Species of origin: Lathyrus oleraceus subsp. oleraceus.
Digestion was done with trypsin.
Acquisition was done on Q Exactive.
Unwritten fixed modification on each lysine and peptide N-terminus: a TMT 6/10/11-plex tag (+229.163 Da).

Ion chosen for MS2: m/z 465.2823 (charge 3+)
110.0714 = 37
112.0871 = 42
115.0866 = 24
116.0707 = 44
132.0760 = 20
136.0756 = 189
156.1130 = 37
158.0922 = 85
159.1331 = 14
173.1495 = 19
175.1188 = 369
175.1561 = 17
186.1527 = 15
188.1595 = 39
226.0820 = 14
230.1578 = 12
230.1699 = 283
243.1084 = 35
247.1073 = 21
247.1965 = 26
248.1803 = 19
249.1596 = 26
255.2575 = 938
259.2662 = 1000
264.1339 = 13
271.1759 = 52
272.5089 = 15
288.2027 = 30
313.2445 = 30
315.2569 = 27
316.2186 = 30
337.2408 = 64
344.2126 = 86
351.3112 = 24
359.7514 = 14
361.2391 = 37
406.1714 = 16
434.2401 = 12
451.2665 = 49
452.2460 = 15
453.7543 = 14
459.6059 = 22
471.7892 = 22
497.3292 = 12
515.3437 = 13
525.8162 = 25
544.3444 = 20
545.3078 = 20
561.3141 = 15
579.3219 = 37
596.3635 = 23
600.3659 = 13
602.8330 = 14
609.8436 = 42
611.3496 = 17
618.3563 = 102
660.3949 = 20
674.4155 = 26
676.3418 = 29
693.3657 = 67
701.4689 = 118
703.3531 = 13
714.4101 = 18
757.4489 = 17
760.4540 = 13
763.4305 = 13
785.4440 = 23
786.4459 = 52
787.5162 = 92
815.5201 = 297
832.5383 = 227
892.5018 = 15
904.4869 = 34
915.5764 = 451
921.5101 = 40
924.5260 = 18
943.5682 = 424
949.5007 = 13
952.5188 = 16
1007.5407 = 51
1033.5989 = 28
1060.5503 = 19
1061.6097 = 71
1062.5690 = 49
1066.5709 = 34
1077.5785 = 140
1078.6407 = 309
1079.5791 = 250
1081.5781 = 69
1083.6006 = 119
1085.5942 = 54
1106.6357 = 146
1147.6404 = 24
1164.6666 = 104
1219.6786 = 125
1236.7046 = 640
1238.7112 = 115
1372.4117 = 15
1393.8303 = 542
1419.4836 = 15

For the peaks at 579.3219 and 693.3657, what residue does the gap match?
The interval measures 114.0438 and matches asparagine (N), residue mass 114.0429.

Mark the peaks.
y1 +R at 175.1188 | y2 +L at 288.2027 | y3 +Y at 451.2665 | y4 +Q at 579.3219 | y5 +N at 693.3657 | y6^2+ +K at 525.8162 | b1 +N at 344.2126 | b2 +K at 701.4689 | b3 +N at 815.5201 | b4 +Q at 943.5682 | b5 +Y at 1106.6357 | y1-NH3 at 158.0922 | y2-NH3 at 271.1759 | y3-NH3 at 434.2401 | y4-H2O at 561.3141 | y5-NH3 at 676.3418 | y6-NH3 at 1033.5989 | b5-NH3^2+ at 545.3078 | a1 at 316.2186 | a3 at 787.5162 | a4 at 915.5764 | a5 at 1078.6407 | precursor-NH3^3+ at 459.6059 | precursor at 1393.8303 | NQY internal at 406.1714 | KNQ internal at 600.3659 | KNQY internal at 763.4305 | imm(R-NH3) at 112.0871 | imm(Y) at 136.0756 | intact tag at 230.1699

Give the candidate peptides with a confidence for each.
1. NKNQYLR (99%)

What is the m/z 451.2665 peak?
The identity of the m/z 451.2665 peak is y3: the last 3 residues (YLR), charge 1+.

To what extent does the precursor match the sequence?
The expected m/z is 465.2821, making the error +0.5 ppm.

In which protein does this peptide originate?
Convicilin (CVCA, P13915, Pisum sativum), residues 286 to 292; number of other genes with the same peptide: 4.

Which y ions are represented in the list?
y1, y2, y3, y4, y5 and y6.